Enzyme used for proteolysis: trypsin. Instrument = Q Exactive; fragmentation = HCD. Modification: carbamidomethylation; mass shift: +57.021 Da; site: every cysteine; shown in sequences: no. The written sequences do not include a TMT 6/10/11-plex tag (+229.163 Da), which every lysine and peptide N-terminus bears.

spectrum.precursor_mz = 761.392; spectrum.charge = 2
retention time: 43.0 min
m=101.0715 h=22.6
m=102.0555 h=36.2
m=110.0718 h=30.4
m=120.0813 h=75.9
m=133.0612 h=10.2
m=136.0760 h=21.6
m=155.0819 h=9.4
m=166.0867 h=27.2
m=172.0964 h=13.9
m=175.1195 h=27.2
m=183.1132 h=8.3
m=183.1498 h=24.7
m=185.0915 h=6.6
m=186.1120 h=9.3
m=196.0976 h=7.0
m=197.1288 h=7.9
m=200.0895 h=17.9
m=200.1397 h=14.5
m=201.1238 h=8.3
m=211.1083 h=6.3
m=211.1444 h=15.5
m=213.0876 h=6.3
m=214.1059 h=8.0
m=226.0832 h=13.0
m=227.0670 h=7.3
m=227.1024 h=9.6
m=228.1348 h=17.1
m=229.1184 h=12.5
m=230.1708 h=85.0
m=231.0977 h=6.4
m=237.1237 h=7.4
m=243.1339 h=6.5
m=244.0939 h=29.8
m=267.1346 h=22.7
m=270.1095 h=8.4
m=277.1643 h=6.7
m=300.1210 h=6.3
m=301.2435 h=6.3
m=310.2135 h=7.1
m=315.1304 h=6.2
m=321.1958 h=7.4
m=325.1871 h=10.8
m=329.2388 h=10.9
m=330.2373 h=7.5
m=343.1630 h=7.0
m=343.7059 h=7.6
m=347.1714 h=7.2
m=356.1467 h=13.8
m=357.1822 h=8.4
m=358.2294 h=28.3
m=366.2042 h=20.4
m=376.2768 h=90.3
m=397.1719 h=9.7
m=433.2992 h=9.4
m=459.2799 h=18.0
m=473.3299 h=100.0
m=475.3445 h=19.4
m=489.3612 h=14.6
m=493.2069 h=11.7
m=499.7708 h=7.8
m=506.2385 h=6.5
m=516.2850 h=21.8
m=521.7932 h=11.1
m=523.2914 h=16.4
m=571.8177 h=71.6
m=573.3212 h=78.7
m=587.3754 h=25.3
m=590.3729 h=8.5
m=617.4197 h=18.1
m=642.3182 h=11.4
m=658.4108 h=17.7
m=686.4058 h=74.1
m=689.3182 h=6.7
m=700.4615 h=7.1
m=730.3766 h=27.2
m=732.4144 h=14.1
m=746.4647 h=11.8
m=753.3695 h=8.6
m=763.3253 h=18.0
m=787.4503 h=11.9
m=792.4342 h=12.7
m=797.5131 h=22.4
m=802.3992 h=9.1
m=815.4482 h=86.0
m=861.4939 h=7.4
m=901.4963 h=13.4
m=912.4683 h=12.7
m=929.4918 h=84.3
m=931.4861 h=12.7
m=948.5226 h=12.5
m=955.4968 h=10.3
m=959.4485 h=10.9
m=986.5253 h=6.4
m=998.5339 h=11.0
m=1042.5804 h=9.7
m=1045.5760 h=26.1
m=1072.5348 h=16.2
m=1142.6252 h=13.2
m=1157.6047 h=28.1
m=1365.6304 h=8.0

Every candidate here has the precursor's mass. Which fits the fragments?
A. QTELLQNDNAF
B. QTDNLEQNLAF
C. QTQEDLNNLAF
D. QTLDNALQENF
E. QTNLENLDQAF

E, QTNLENLDQAF. The matched b and y ions number 4 for A, 4 for B, 4 for C, 3 for D and 10 for E.

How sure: 0.99
Fragment ions:
101.0715: imm. Q
102.0555: imm. E
120.0813: imm. F
166.0867: y1
230.1708: whole tag
237.1237: y2
315.1304: int(DQA)
330.2373: a1
343.1630: int(NLD)
347.1714: y3-H2O
358.2294: b1
459.2799: b2
573.3212: b3
658.4108: a4
686.4058: b4
787.4503: a5
815.4482: b5
901.4963: a6
912.4683: b6-NH3
929.4918: b6
1042.5804: b7
1157.6047: b8